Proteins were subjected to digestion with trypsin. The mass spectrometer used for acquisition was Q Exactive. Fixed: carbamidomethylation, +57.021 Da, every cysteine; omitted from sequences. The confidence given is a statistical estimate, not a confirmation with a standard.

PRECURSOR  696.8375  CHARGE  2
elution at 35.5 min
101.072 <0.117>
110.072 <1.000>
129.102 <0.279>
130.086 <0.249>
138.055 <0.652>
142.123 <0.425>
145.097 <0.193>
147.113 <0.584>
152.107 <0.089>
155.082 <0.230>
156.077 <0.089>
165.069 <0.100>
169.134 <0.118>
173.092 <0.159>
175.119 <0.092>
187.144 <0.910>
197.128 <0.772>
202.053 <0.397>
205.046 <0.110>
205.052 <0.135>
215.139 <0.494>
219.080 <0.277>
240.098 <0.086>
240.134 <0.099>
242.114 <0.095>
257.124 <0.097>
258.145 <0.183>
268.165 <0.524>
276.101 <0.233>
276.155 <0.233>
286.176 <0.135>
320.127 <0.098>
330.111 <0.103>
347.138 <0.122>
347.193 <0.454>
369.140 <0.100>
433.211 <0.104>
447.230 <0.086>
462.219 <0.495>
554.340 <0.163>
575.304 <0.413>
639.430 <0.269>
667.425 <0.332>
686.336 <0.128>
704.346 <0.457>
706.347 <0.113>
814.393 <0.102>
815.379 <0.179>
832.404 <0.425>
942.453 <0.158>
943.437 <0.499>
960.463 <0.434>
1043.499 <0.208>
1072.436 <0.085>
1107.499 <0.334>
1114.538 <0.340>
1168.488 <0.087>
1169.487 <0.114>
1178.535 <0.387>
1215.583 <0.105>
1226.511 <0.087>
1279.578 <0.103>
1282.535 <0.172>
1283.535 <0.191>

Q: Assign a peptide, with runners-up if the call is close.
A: {"ITAM(+15.99)QQELDAEK": "99%"}

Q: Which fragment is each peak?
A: 101.072: immonium Q | 129.102: y1-H2O | 130.086: y1-NH3 | 145.097: int TA-CO | 147.113: y1 | 155.082: int TA-H2O | 173.092: int TA | 187.144: a2 | 197.128: b2-H2O | 215.139: b2 | 219.080: int AM(+15.99) | 257.124: int QQ | 258.145: y2-H2O | 268.165: b3-H2O | 276.101: int M(+15.99)Q | 276.155: y2 | 286.176: b3 | 320.127: int TAM(+15.99) | 347.138: int AM(+15.99)Q | 347.193: y3 | 433.211: b4 | 462.219: y4 | 575.304: y5 | 686.336: y6-H2O | 704.346: y6 | 814.393: y7-H2O | 815.379: y7-NH3 | 832.404: y7 | 942.453: y8-H2O | 943.437: y8-NH3 | 960.463: y8 | 1043.499: y9-CH4SO | 1107.499: y9 | 1114.538: y10-CH4SO | 1178.535: y10 | 1215.583: y11-CH4SO | 1279.578: y11

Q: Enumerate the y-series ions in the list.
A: y1, y2, y3, y4, y5, y6, y7, y8, y9, y10 and y11.

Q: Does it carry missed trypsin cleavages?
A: None were missed.

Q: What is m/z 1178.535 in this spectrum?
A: That's y10 at m/z 1178.535, in other words the last 10 residues (AMQQELDAEK), charge 1+.